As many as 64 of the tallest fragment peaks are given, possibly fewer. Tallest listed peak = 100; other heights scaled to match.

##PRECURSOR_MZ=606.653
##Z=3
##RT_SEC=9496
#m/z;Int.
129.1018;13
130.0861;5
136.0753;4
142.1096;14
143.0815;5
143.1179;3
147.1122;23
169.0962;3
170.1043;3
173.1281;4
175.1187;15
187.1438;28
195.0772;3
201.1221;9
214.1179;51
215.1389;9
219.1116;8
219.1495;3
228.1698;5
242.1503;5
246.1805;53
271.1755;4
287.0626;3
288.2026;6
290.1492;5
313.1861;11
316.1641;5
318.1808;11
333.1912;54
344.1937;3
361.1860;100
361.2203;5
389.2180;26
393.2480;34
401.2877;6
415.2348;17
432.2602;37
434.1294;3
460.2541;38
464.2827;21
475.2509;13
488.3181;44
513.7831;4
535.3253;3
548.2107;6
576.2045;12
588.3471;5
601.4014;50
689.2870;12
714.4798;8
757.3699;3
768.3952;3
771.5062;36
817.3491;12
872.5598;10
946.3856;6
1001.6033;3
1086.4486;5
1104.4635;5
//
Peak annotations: y1 +R 175.1187, y2 +I 288.2026, y3 +I 401.2877, y4 +S 488.3181, y5 +L 601.4014, y6 +L 714.4798, y7 +G 771.5062, y8 +T 872.5598, y9 +E 1001.6033, b2 +AA 143.0815, b5 +C[Methylthio]HF 576.2045, b6 +L 689.2870, b7 +Q 817.3491, b8 +E 946.3856, b10 +TG 1104.4635, y2-NH3 271.1755, b10-H2O 1086.4486, b14-NH3^2+ 757.3699, a5 548.2107, internal-FLQ 389.2180, internal-C[Methylthio]HF 434.1294
Hits:
  AAC[Methylthio]HFLQETGLLSIIR (prob. 0.99)
Elemental formula: C80H132N22O22S2
Calculated mass: 1816.9328 Da
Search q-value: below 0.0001
Source protein: Serine/threonine-protein phosphatase 2B catalytic subunit A2 (CMP2, P14747)
Residues: 342-357
Protein's organism: Saccharomyces cerevisiae
Precursor neutral mass: 1816.937 Da
Residues whose order the peaks leave open: C3-F5

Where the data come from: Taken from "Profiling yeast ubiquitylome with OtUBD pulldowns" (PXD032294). Origin (species): Saccharomyces cerevisiae. Recorded for this sample: material: whole cell lysate, affinity pulldown eluate; medium: YPD; time: mid-exponential phase. Digestion was done with trypsin. The experiment used Q Exactive as its mass spectrometer.